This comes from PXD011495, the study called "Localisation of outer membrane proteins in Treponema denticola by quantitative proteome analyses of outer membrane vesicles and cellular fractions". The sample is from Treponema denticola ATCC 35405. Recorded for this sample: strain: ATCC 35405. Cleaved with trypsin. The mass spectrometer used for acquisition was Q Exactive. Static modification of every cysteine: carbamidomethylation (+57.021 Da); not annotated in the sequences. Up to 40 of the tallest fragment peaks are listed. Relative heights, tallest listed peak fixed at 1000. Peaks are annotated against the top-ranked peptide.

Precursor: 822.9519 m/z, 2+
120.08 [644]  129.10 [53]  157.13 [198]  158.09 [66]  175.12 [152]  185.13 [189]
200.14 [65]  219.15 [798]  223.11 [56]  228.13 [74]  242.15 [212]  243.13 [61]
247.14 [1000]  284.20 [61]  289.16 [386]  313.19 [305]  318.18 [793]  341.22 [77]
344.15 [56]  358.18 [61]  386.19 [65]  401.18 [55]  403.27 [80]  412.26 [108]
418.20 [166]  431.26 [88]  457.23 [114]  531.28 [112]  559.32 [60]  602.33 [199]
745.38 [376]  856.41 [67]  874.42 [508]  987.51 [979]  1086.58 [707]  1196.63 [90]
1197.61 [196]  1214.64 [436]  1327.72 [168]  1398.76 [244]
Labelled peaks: y1 = 175.12 | y3 = 289.16 | y4 = 418.20 | y5 = 531.28 | y6 = 602.33 | y7 = 745.38 | y8 = 874.42 | y9 = 987.51 | y10 = 1086.58 | y11 = 1214.64 | y12 = 1327.72 | y13 = 1398.76 | b2 = 247.14 | b3 = 318.18 | b4 = 431.26 | b5 = 559.32 | y1-NH3 = 158.09 | y4-NH3 = 401.18 | y8-H2O = 856.41 | y11-H2O = 1196.63 | y11-NH3 = 1197.61 | a2 = 219.15 | a4 = 403.27 | AL-CO internal = 157.13 | AL internal = 185.13 | QV-CO internal = 200.14 | QV internal = 228.13 | LQ internal = 242.15 | IE internal = 243.13 | VAL internal = 284.20 | ALQ internal = 313.19 | LQV internal = 341.22 | EE(+14.02)A internal = 344.15 | IEE(+14.02) internal = 386.19 | VALQ internal = 412.26 | IEE(+14.02)A internal = 457.23 | imm(F) = 120.08
Best candidate: FVALQVIEE(+14.02)AIEGGR [0.90]
Chemical formula: C74H121N19O23
Monoisotopic mass: 1643.8883 Da
Precursor mass error: +0.6 ppm
Bond coverage: 12 of 14
Protein match: HEAT repeat domain-containing protein (TDE_2349, Q73K73)
Position in protein: 59-73
Organism: Treponema denticola
Observed mass: 1643.889 Da
Order not fixed by the main ion series: F1-V2